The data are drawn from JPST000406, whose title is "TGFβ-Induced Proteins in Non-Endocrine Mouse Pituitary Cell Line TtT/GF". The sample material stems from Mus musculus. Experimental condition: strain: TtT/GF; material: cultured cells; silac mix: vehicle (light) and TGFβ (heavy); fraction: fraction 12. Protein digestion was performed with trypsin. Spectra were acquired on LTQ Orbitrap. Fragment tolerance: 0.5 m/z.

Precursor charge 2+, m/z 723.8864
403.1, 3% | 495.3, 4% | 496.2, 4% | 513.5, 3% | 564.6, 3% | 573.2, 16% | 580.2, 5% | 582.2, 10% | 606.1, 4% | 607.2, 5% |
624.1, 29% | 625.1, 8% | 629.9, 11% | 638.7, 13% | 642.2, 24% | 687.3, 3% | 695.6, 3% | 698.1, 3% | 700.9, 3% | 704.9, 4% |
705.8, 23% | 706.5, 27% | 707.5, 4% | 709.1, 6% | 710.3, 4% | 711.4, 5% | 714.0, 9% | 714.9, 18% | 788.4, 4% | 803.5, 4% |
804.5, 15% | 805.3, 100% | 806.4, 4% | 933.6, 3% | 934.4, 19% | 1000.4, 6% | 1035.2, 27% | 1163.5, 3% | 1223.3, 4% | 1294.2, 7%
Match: GLLQTEPQNNQAK[Label:13C(6)] - confident, 99%
Molecular formula: C54[13C]6H101N19O22
Calculated monoisotopic mass: 1445.7570 Da
Explained intensity: 66%
Bonds covered: 7 of 12
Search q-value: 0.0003
Protein: Mitochondrial fission 1 protein (Fis1, Q9CQ92)
Position in protein: 96-108
Protein's organism: Mus musculus
Assigned peaks: y5+ 580.2, y7+ 805.3, y7++ 403.1, y8+ 934.4, y9+ 1035.2, y10+ 1163.5, y10++ 582.2, y11++ 638.7, b6+ 642.2, b11+ 1223.3, y7-NH3+ 788.4, y10-H2O++ 573.2, y11-H2O++ 629.9, b5-H2O+ 495.3, b6-H2O+ 624.1, a7+ 711.4, precursor-H2O++ 714.9, y7+ M+1 806.4